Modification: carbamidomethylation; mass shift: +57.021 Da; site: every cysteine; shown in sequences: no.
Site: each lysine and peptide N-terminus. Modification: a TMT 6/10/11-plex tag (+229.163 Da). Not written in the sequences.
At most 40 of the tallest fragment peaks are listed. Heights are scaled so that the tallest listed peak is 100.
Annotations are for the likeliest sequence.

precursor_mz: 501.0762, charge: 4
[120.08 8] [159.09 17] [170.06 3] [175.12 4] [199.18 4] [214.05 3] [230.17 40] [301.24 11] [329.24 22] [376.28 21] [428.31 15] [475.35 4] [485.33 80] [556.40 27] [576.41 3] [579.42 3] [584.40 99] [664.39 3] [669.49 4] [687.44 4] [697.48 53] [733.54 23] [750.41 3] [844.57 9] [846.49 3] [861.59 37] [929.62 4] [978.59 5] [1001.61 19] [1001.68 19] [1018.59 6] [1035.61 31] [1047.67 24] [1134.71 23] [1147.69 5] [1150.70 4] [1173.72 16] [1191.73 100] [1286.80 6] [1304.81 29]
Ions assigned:
| m/z | ion |
|---|---|
| 376.28 | y1+ +K |
| 733.54 | y2+ +K |
| 861.59 | y3+ +Q |
| 1047.67 | y4+ +W |
| 1134.71 | y5+ +S |
| 1191.73 | y6+ +G |
| 1304.81 | y7+ +L |
| 329.24 | b1+ +V |
| 428.31 | b2+ +V |
| 485.33 | b3+ +G |
| 584.40 | b4+ +V |
| 697.48 | b5+ +L |
| 844.57 | y3-NH3+ |
| 1173.72 | y6-H2O+ |
| 1286.80 | y7-H2O+ |
| 301.24 | a1+ |
| 556.40 | a4+ |
| 669.49 | a5+ |
| 159.09 | Imm-W |
| 230.17 | intact tag |
Sequence: VVGVLLGSWQKK, 99%
Modified residues: only the fixed ones | Molecular formula: C86[13C]12H164N19[15N]3O21 | Theoretical neutral mass: 2000.2755 Da | Matched intensity: 83% | Source protein: 26S proteasome non-ATPase regulatory subunit 7 (PSMD7, P51665) | Location: 35-46 | Protein's organism: Homo sapiens | Observed mass: 2000.276 Da

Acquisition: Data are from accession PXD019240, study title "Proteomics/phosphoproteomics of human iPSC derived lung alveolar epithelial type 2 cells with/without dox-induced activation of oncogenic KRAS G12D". This one is from Homo sapiens. Experimental condition: strain: iPSC line with NKX2-1 GFP and SFTPC tdTomato reporters; material: iPSC-derived alveolar epithelial type 2 cells; genotype: doxycycline-inducible KRAS G12D in AAVS1; extract: whole proteome; tmt mix: doxycycline vs vehicle. Proteins were proteolysed with trypsin. Source instrument: Q Exactive HF-X. Where isotope peaks gave a fragment's charge, it was converted to its singly charged m/z.